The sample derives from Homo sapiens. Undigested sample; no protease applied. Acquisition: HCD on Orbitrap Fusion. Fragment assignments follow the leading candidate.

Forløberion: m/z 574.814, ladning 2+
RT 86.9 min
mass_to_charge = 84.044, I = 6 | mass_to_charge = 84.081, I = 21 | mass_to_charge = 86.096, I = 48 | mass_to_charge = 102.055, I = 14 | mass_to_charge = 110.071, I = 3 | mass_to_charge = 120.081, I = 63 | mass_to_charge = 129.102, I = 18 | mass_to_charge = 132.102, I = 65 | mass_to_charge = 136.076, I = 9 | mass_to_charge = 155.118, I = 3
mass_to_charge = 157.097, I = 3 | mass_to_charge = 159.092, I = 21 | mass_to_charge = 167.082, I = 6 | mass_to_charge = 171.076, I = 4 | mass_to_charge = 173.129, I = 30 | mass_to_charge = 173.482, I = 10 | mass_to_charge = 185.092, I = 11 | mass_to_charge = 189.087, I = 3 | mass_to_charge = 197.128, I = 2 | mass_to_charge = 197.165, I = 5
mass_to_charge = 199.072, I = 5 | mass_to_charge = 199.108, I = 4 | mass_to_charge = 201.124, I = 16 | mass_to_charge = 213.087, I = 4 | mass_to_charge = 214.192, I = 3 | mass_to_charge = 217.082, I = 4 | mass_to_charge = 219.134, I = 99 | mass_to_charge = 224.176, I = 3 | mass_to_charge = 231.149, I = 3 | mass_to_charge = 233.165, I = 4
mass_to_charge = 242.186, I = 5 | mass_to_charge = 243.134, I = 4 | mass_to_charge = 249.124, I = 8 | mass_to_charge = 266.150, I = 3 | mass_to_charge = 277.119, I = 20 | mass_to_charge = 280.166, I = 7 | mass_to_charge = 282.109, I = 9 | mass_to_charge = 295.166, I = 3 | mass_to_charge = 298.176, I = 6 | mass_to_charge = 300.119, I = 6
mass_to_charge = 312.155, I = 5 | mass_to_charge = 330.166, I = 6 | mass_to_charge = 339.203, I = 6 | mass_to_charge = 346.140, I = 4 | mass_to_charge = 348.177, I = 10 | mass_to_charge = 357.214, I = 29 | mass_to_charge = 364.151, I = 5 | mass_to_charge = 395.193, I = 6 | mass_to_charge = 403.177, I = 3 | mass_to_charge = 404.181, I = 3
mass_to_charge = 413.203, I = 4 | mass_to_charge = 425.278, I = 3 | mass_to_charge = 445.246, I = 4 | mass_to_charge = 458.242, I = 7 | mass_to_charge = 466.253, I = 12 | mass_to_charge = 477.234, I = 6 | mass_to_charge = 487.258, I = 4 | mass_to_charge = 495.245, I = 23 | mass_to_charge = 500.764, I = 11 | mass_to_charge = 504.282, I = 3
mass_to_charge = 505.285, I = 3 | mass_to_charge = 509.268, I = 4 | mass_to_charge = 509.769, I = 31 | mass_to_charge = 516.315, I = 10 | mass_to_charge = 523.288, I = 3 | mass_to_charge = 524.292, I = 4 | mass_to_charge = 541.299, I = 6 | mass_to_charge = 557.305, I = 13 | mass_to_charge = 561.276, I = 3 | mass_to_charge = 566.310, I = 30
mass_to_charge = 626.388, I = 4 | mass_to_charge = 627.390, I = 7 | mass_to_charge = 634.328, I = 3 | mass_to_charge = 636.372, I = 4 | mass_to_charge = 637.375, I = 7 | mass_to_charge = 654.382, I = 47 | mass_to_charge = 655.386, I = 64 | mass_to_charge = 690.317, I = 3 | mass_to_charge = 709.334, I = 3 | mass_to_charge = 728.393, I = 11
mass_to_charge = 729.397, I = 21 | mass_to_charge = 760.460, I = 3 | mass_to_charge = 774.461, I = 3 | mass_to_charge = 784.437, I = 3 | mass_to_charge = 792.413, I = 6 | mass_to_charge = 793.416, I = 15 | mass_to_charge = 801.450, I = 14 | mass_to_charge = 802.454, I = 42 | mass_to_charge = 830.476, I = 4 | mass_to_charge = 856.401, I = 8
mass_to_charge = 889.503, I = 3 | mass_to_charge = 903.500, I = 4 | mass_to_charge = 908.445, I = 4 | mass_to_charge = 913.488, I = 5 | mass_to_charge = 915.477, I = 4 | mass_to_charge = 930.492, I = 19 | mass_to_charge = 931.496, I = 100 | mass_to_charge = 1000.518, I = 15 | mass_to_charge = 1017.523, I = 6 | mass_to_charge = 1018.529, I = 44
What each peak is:
  84.044 immonium E-H2O
  84.081 immonium K-NH3
  86.096 immonium L/I
  102.055 immonium E
  120.081 immonium F
  132.102 y1
  157.097 int PS-CO
  167.082 int PS-H2O
  185.092 int PS
  189.087 int ES-CO
  199.072 int ES-H2O
  201.124 y2-H2O
  213.087 int DP
  214.192 a2
  217.082 int ES
  219.134 y2
  224.176 b2-H2O
  242.186 b2
  249.124 int FE-CO
  277.119 int FE
  280.166 int PSI-H2O
  282.109 int DPS-H2O
  298.176 int PSI
  300.119 int DPS
  330.166 y3-H2O
  339.203 b3-H2O
  346.140 int FES-H2O
  348.177 y3
  357.214 b3
  364.151 int FES
  413.203 int LDPS
  445.246 int PSIF
  477.234 y4-H2O
  495.245 y4
  509.268 b9^2
  523.288 b5-H2O
  541.299 b5
  626.388 a6
  636.372 b6-H2O
  654.382 b6
  792.413 y7
  801.450 b7
  930.492 b8
  1017.523 b9
Best hit: KLDPSIFESL
Match confidence: 0.99
Other contenders: none in contention
Mods: none
Elemental formula: C53H85N11O17
Calculated mass: 1147.6125 Da
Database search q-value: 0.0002
From protein: RuvB-like 1 (RUVBL1, Q9Y265)
Observed mass: 1147.613 Da
Residues whose order the peaks leave open: K1-L2, P4-S5